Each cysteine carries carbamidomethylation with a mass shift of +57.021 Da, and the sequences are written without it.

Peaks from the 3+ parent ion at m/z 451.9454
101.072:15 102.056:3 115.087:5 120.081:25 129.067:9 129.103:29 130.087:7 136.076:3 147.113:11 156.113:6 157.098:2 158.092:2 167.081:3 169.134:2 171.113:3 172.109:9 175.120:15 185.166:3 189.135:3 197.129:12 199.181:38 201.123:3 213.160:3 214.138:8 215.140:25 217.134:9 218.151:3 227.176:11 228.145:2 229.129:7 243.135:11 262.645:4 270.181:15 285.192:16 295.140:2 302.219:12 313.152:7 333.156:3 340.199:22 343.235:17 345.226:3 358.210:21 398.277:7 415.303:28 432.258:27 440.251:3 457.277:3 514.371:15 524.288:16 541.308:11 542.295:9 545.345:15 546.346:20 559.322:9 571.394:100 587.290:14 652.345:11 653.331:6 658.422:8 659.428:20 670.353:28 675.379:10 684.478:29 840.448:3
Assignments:
m/z 189.135: y1 +R[+14.0157]
m/z 302.219: y2 +L
m/z 415.303: y3 +I
m/z 514.371: y4 +V
m/z 571.394: y5 +G
m/z 684.478: y6 +I
m/z 358.210: b4
m/z 542.295: b6 +PS
m/z 670.353: b7 +Q
m/z 172.109: y1-NH3
m/z 285.192: y2-NH3
m/z 398.277: y3-NH3
m/z 120.081: b3-H2O++
m/z 340.199: b4-H2O
m/z 524.288: b6-H2O
m/z 262.645: b6-H2O++
m/z 652.345: b7-H2O
m/z 653.331: b7-NH3
m/z 129.067: GA internal
m/z 129.103: GV-CO internal
m/z 157.098: GV internal
m/z 171.113: IG internal
m/z 185.166: VI-CO internal
m/z 199.181: IL-CO internal
m/z 213.160: VI internal
m/z 227.176: IL internal
m/z 270.181: IGV internal
m/z 295.140: PSQ-H2O internal
m/z 313.152: PSQ internal
m/z 101.072: imm Q
Rank 1: KGATPSQIGVILR[+14.0157] [85%]
Error: +0.3 ppm
Matched intensity: 62%
Bond coverage: 8 of 12
Protein match: 40S ribosomal protein S13 (NCU03038, Q7SDH0)
Residues: 43-55
Species: Neurospora crassa
Measured neutral mass: 1352.814 Da
Residues whose order the peaks leave open: K1-T4, P5-S6

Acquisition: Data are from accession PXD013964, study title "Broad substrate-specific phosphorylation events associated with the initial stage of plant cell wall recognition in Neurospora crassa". This one is from Neurospora crassa. Conditions of this sample: strain: FGSC 2489; genotype: wild type; medium: Vogel's salts, pre-grown on 2% sucrose; treatment: cellobiose; dose: 0.5%; time: 2 minute. Digestion enzyme: trypsin. Acquired on Q Exactive.